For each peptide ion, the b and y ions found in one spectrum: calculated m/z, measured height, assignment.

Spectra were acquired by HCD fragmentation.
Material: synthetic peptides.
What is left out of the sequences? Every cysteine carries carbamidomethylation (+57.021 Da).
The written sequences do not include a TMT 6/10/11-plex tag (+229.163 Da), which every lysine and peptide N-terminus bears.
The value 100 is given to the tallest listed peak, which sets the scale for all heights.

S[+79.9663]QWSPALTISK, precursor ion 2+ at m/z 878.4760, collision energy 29
(376.2757 : 37) "y1"
(397.1686 : 34) "b1"
(463.3078 : 45) "y2"
(525.2272 : 7) "b2"
(576.3918 : 16) "y3"
(677.4395 : 31) "y4"
(711.3065 : 21) "b3"
(790.5236 : 12) "y5"
(798.3385 : 10) "b4"
(861.5607 : 5) "y6"
(958.6135 : 100) "y7"
(966.4283 : 6) "b6"
(1045.6455 : 37) "y8"
(1079.5125 : 8) "b7"
(1231.7247 : 17) "y9"
(1359.7833 : 16) "y10"

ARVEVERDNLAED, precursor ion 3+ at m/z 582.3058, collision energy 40
(134.0448 : 78) "y1"
(229.1579 : 50) "b2++"
(263.0874 : 22) "y2"
(301.2073 : 17) "b1"
(343.2133 : 100) "b4++"
(457.2689 : 33) "b6++"
(535.3194 : 28) "b7++"
(592.8329 : 50) "b8++"
(649.8544 : 56) "b9++"
(706.3964 : 33) "b10++"
(741.9149 : 50) "b11++"
(806.4362 : 33) "b12++"
(913.5305 : 22) "b6"
(1060.4906 : 28) "y9"

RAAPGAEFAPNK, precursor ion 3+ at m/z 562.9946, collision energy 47
(193.6393 : 7) "b1++"
(264.6764 : 8) "b3++"
(294.1894 : 19) "y3++"
(313.2028 : 4) "b4++"
(341.7135 : 24) "b5++"
(376.2757 : 67) "y1"
(377.2321 : 26) "b6++"
(386.2713 : 17) "b1"
(441.7534 : 100) "b7++"
(457.3084 : 7) "b2"
(490.3187 : 91) "y2"
(515.2876 : 15) "b8++"
(528.3455 : 10) "b3"
(550.8062 : 2) "b9++"
(587.3714 : 87) "y3"
(658.4086 : 16) "y4"
(682.4198 : 15) "b5"
(753.4569 : 21) "b6"
(805.4769 : 2) "y5"
(882.4995 : 54) "b7"
(1029.5679 : 6) "b8"

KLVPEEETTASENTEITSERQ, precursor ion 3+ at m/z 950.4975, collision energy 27
(147.0764 : 5) "y1"
(294.2177 : 2) "b1++"
(303.1775 : 12) "y2"
(350.7597 : 12) "b2++"
(400.2939 : 100) "b3++"
(432.2201 : 5) "y3"
(513.3416 : 17) "b5++"
(519.2521 : 21) "y4"
(577.8629 : 19) "b6++"
(587.4281 : 5) "b1"
(620.2998 : 43) "y5"
(642.3842 : 43) "b7++"
(692.9080 : 50) "b8++"
(700.5121 : 5) "b2"
(733.3839 : 24) "y6"
(743.4319 : 60) "b9++"
(778.9504 : 67) "b10++"
(799.5806 : 33) "b3"
(822.4664 : 31) "b11++"
(862.4265 : 19) "y7"
(886.9877 : 31) "b12++"
(944.0092 : 17) "b13++"
(963.4742 : 17) "y8"
(994.5330 : 12) "b14++"
(1025.6759 : 2) "b5"
(1025.9561 : 10) "y18++"
(1059.0543 : 17) "b15++"
(1077.5171 : 26) "y9"
(1115.5964 : 17) "b16++"
(1154.7185 : 2) "b6"
(1166.1202 : 7) "b17++"
(1206.5597 : 17) "y10"
(1283.7611 : 5) "b7"
(1293.5917 : 31) "y11"
(1364.6288 : 14) "y12"
(1384.8088 : 5) "b8"
(1465.6765 : 7) "y13"
(1566.7242 : 5) "y14"

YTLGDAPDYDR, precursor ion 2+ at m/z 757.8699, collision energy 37
(175.1190 : 96) "y1"
(290.1459 : 5) "y2"
(393.2336 : 40) "b1"
(453.2092 : 88) "y3"
(494.2812 : 30) "b2"
(568.2361 : 6) "y4"
(607.3653 : 14) "b3"
(664.3867 : 10) "b4"
(665.2889 : 13) "y5"
(736.3260 : 100) "y6"
(779.4137 : 98) "b5"
(850.4508 : 25) "b6"
(908.3745 : 10) "y8"
(1021.4585 : 8) "y9"
(1062.5305 : 21) "b8"
(1122.5062 : 14) "y10"
(1340.6207 : 8) "b10"

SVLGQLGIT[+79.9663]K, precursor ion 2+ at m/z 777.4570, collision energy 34
(317.2022 : 34) "b1"
(376.2757 : 100) "y1"
(416.2707 : 46) "b2"
(529.3547 : 41) "b3"
(586.3762 : 28) "b4"
(714.4348 : 44) "b5"
(727.3953 : 5) "y4"
(827.5188 : 27) "b6"
(884.5403 : 22) "b7"
(997.6243 : 15) "b8"

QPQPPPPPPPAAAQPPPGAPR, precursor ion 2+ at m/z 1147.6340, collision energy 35
(175.1190 : 2) "y1"
(272.1717 : 4) "y2"
(343.2088 : 1) "y3"
(358.2288 : 95) "b1"
(455.2816 : 13) "b2"
(497.2831 : 2) "y5"
(565.3093 : 5) "y12++"
(583.3401 : 100) "b3"
(594.3358 : 4) "y6"
(613.8356 : 29) "y13++"
(662.3621 : 48) "y14++"
(680.3929 : 19) "b4"
(691.3886 : 34) "y7"
(710.8884 : 56) "y15++"
(759.4148 : 59) "y16++"
(777.4457 : 8) "b5"
(807.9412 : 20) "y17++"
(819.4471 : 3) "y8"
(856.4676 : 28) "y18++"
(874.4984 : 3) "b6"
(890.4843 : 4) "y9"
(961.5214 : 3) "y10"
(971.5512 : 2) "b7"
(1032.5585 : 1) "y11"
(1129.6113 : 16) "y12"
(1226.6641 : 18) "y13"
(1323.7168 : 35) "y14"
(1420.7695 : 39) "y15"
(1475.8208 : 2) "b13"
(1517.8223 : 49) "y16"
(1603.8794 : 1) "b14"
(1614.8751 : 46) "y17"
(1711.9279 : 70) "y18"
(1839.9865 : 2) "y19"
(1937.0392 : 23) "y20"

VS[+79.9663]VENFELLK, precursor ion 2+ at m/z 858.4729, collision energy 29
(329.2386 : 76) "b1"
(376.2757 : 100) "y1"
(489.3598 : 41) "y2"
(496.2370 : 33) "b2"
(595.3054 : 16) "b3"
(602.4438 : 43) "y3"
(724.3480 : 26) "b4"
(731.4865 : 21) "y4"
(838.3909 : 14) "b5"
(878.5549 : 20) "y5"
(985.4594 : 8) "b6"
(992.5978 : 32) "y6"
(1114.5020 : 8) "b7"
(1121.6404 : 41) "y7"
(1220.7089 : 28) "y8"
(1227.5859 : 9) "b8"
(1340.6700 : 10) "b9"
(1387.7072 : 12) "y9"

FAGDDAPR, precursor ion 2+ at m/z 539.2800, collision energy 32
(175.1190 : 31) "y1"
(272.1717 : 8) "y2"
(343.2088 : 64) "y3"
(377.2386 : 6) "b1"
(448.2757 : 5) "b2"
(458.2358 : 31) "y4"
(505.2972 : 3) "b3"
(620.3242 : 32) "b4"
(630.2842 : 4) "y6"
(701.3213 : 8) "y7"
(735.3511 : 100) "b5"
(806.3882 : 26) "b6"
(903.4410 : 9) "b7"

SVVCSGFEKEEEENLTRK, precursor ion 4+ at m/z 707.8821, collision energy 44
(266.6920 : 3) "y2++"
(317.2022 : 92) "b1"
(373.7579 : 3) "y4++"
(376.2757 : 69) "y1"
(416.2707 : 100) "b2"
(430.7794 : 16) "y5++"
(495.3007 : 11) "y6++"
(515.3391 : 81) "b3"
(532.3768 : 5) "y2"
(559.8220 : 3) "y7++"
(624.3433 : 6) "y8++"
(633.4245 : 5) "y3"
(675.3697 : 25) "b4"
(688.8646 : 4) "y9++"
(726.8997 : 4) "b9++"
(746.5086 : 3) "y4"
(762.4017 : 16) "b5"
(791.4210 : 11) "b10++"
(819.4232 : 32) "b6"
(855.9423 : 6) "b11++"
(860.5515 : 8) "y5"
(920.4636 : 6) "b12++"
(966.4916 : 11) "b7"
(989.5941 : 7) "y6"
(1095.5342 : 12) "b8"
(1118.6367 : 6) "y7"
(1157.5911 : 4) "y15++"
(1247.6793 : 6) "y8"
(1376.7219 : 9) "y9"